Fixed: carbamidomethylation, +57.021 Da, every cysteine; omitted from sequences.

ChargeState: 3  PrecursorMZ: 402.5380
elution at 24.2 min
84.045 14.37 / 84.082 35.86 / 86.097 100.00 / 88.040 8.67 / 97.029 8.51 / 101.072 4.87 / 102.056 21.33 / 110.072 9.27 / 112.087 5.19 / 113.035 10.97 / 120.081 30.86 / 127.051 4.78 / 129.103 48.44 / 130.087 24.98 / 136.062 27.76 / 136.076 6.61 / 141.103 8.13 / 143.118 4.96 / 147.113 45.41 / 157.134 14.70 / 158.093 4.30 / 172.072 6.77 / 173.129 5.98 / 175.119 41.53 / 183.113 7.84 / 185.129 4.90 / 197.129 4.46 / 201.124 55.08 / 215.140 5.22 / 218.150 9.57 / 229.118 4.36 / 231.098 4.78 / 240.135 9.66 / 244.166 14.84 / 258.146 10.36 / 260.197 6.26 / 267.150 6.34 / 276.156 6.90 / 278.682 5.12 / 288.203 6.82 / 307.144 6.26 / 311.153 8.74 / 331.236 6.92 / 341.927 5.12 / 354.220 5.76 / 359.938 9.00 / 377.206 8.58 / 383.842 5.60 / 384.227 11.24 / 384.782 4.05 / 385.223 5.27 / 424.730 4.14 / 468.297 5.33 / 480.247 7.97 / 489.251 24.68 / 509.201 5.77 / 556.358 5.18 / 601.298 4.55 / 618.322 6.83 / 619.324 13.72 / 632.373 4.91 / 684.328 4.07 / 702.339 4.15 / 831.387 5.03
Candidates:
1) DLERDSLTEK	very strong
Molecular formula: C49H84N14O21 | Mass error: -1.1 ppm | Matched intensity: 51% | Cleavages seen: 5 of 9 | Organism: Homo sapiens | Measured neutral mass: 1204.592 Da
Fragment ions: 84.045 is immonium E-H2O; 84.082 is immonium K-NH3; 86.097 is immonium L/I; 88.040 is a1; 102.056 is immonium E; 112.087 is immonium R-NH3; 129.103 is y1-H2O; 130.087 is y1-NH3; 147.113 is y1; 201.124 is a2; 229.118 is b2; 258.146 is y2-H2O; 276.156 is y2; 377.206 is y3; 424.730 is y7++; 480.247 is y8-H2O++; 489.251 is y8++

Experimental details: The sample was prepared from Homo sapiens. Conditions of this sample: treatment: vehicle (DMSO); time: 7 h; method: label-free. The protease here was trypsin. Fragmentation was done with HCD.